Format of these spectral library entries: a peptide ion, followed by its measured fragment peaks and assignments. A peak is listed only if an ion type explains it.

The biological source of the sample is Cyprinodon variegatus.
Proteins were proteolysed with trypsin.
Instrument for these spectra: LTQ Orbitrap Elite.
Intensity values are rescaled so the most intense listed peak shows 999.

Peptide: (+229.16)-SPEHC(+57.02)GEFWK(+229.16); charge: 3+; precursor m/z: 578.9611
543.298 | 999 <b3>
110.071 | 857 <Imm-H>
680.357 | 511 <b4>
230.170 | 469 <tag ion>
376.276 | 396 <y1>
515.303 | 379 <a3>
562.355 | 331 <y2>
317.202 | 322 <b1>
812.394 | 199 <a5>
652.361 | 195 <a4>
133.043 | 173 <Imm-C(cam)>
709.424 | 157 <y3>
897.408 | 131 <b6>
386.260 | 121 <a2>
895.489 | 107 <y5>
120.081 | 106 <Imm-F>
840.388 | 100 <b5>
347.102 | 99 <C(+57.02)GE internal>
159.092 | 97 <Imm-W>
998.456 | 84 <a7>
218.060 | 83 <C(+57.02)G internal>
1026.449 | 75 <b7>
1055.512 | 56 <y6>
289.207 | 56 <a1>
838.465 | 33 <y4>
331.678 | 32 <b4-H2O++>
414.254 | 27 <b2>
298.096 | 22 <HC(+57.02) internal>
273.168 | 22 <y2-NH3++>
190.065 | 18 <C(+57.02)G-CO internal>
Assignment confidence: confident, 99%

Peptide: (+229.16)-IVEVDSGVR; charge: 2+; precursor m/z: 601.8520
230.170 | 999 <tag ion>
418.241 | 794 <y4>
175.119 | 414 <y1>
571.365 | 389 <b3>
315.259 | 285 <a1>
860.444 | 284 <y8>
785.459 | 261 <b5>
343.255 | 257 <b1>
929.512 | 174 <b7>
442.322 | 135 <b2>
670.433 | 135 <b4>
158.093 | 132 <y1-NH3>
632.337 | 110 <y6>
761.382 | 82 <y7>
516.242 | 72 <y5-NH3>
257.161 | 66 <y2-NH3>
872.487 | 63 <b6>
533.268 | 52 <y5>
401.215 | 52 <y4-NH3>
443.216 | 50 <VEVD internal>
331.210 | 45 <y3>
242.078 | 44 <DSG-H2O internal>
260.088 | 41 <DSG internal>
543.371 | 39 <a3>
Assignment confidence: confident, 99%

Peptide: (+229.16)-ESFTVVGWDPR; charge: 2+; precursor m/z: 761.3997
272.172 | 999 <y2>
175.119 | 329 <y1>
694.360 | 219 <b4>
230.170 | 166 <tag ion>
255.145 | 157 <y2-NH3>
446.244 | 89 <b2>
793.425 | 85 <b5>
359.212 | 74 <b1>
593.310 | 68 <b3>
331.217 | 52 <a1>
666.362 | 51 <a4>
565.319 | 46 <a3>
676.350 | 44 <b4-H2O>
892.493 | 42 <b6>
765.432 | 42 <a5>
949.514 | 36 <b7>
775.413 | 32 <b5-H2O>
120.081 | 30 <Imm-F>
157.097 | 22 <VG internal>
254.161 | 22 <y2-H2O>
Assignment confidence: confident, 99%

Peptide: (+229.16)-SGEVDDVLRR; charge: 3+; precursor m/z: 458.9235
503.267 | 999 <b3>
175.119 | 966 <y1>
230.170 | 793 <tag ion>
543.372 | 788 <y4>
658.400 | 720 <y5>
427.278 | 473 <y3-NH3>
475.271 | 464 <a3>
374.224 | 454 <b2>
1058.561 | 335 <y9>
756.397 | 330 <y6-NH3>
832.392 | 304 <b6>
102.055 | 242 <Imm-E>
641.374 | 224 <y5-NH3>
717.363 | 218 <b5>
526.345 | 213 <y4-NH3>
602.335 | 194 <b4>
314.193 | 177 <y2-NH3>
436.752 | 154 <y7++>
112.087 | 104 <Imm-R-NH3>
855.463 | 96 <y7-NH3>
Assignment confidence: confident, 99%

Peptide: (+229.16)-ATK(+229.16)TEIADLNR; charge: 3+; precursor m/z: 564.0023
1288.751 | 999 <b8>
230.170 | 855 <tag ion>
989.602 | 502 <b5>
402.246 | 485 <y3>
175.119 | 434 <y1>
1689.988 | 417 <prec>
301.207 | 282 <b1>
1102.686 | 185 <b6>
961.609 | 152 <a5>
1173.723 | 116 <b7>
273.212 | 106 <a1>
272.135 | 99 <y2-NH3>
1074.696 | 97 <a6>
931.479 | 96 <y8>
588.311 | 89 <y5>
701.389 | 84 <y6>
158.092 | 76 <y1-NH3>
289.161 | 60 <y2>
1515.868 | 57 <b10>
Assignment confidence: confident, 99%